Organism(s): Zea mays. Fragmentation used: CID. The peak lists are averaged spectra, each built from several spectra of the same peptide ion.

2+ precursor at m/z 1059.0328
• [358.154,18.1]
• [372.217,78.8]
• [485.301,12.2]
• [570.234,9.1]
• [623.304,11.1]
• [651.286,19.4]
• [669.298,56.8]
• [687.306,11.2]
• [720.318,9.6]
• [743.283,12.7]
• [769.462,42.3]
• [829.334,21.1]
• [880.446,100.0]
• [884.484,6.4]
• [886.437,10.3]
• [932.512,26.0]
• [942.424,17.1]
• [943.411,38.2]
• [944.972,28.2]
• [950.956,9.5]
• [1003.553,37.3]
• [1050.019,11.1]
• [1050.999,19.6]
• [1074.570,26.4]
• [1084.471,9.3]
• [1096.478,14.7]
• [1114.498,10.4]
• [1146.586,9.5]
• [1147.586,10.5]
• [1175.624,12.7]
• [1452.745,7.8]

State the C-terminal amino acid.
Lysine [K].

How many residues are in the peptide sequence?
Residue count: 19.

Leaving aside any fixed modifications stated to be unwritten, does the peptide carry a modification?
Yes. Mods: carbamidomethylation on C7.

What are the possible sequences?
EVEPDVC[+57.0215]ITAAYGNILPQK (prob. 0.99)

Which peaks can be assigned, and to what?
mz,ion
358.154,b3+
372.217,y3+
485.301,y4+
570.234,b5+
651.286,b6-H2O+
669.298,b6+
769.462,y7+
829.334,b7+
880.446,y16++
932.512,y8+
942.424,b8+
944.972,y17++
1003.553,y9+
1050.019,prec-H2O++
1074.570,y10+
1096.478,b10-H2O+
1114.498,b10+
1175.624,y11+